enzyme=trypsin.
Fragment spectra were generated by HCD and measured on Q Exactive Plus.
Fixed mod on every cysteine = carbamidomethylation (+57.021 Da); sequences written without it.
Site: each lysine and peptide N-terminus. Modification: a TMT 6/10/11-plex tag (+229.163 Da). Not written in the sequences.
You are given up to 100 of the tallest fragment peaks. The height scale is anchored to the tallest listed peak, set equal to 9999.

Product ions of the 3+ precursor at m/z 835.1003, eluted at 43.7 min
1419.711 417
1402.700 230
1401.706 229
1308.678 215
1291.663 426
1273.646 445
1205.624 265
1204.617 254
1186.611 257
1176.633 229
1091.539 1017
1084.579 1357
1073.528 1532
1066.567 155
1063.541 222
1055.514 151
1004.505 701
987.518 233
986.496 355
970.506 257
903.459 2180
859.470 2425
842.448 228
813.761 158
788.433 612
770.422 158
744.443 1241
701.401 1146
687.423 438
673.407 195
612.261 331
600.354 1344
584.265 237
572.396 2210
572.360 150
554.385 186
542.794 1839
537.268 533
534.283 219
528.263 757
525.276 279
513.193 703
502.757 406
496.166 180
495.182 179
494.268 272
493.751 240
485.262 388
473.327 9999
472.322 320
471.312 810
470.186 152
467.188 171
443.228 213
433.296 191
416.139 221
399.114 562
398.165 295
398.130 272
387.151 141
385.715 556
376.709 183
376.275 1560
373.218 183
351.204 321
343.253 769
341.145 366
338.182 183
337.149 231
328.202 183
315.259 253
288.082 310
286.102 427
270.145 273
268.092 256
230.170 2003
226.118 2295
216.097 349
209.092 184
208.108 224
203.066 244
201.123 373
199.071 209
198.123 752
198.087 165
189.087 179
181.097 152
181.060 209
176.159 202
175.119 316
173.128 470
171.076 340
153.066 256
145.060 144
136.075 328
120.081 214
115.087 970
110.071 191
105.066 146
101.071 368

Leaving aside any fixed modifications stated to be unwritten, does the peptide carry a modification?
Yes, the peptide has deamidation on N14.

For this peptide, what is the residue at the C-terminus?
It is lysine (K).

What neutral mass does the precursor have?
Subtract 1.00728 from the m/z and multiply the result by 3: 2502.279 Da.

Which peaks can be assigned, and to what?
376.275  y(1) +K
473.327  y(2) +P
572.396  y(3) +V
687.423  y(4) +D
744.443  y(5) +G
859.470  y(6) +N[Deamidated]
494.268  y(7)++ +Q
1084.579  y(8) +P
542.794  y(8)++
343.253  b(1) +L
471.312  b(2) +Q
600.354  b(3) +E
701.401  b(4) +T
788.433  b(5) +S
903.459  b(6) +D
1004.505  b(7) +T
1091.539  b(8) +S
1204.617  b(9) +L
1291.663  b(10) +S
1419.711  b(11) +Q
554.385  y(3)-H2O
842.448  y(6)-NH3
970.506  y(7)-NH3
485.262  y(7)-H2O++
1066.567  y(8)-H2O
534.283  y(8)-NH3++
770.422  b(5)-H2O
986.496  b(7)-H2O
1073.528  b(8)-H2O
1186.611  b(9)-H2O
1273.646  b(10)-H2O
1401.706  b(11)-H2O
315.259  a(1)
572.360  a(3)
673.407  a(4)
1063.541  a(8)
1176.633  a(9)
171.076  internal TS-H2O
173.128  internal SL-CO
189.087  internal TS
198.087  internal SQ-H2O
198.123  internal QP-CO
201.123  internal SL
203.066  internal SD
216.097  internal SQ
226.118  internal QP
288.082  internal N[Deamidated]GD
341.145  internal PQN[Deamidated]
387.151  internal N[Deamidated]GDV
398.165  internal PQN[Deamidated]G
416.139  internal QN[Deamidated]GD
513.193  internal PQN[Deamidated]GD
612.261  internal PQN[Deamidated]GDV
101.071  imm(Q)
230.170  cleaved tag
1205.624  b(9) 13C
1402.700  b(11)-H2O 13C

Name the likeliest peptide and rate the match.
LQETSDTSLSQPQN[Deamidated]GDVPK (confident)

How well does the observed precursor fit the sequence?
Against the calculated m/z of 835.1025, the error is -2.6 ppm.

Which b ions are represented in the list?
b1, b2, b3, b4, b5, b6, b7, b8, b9, b10 and b11.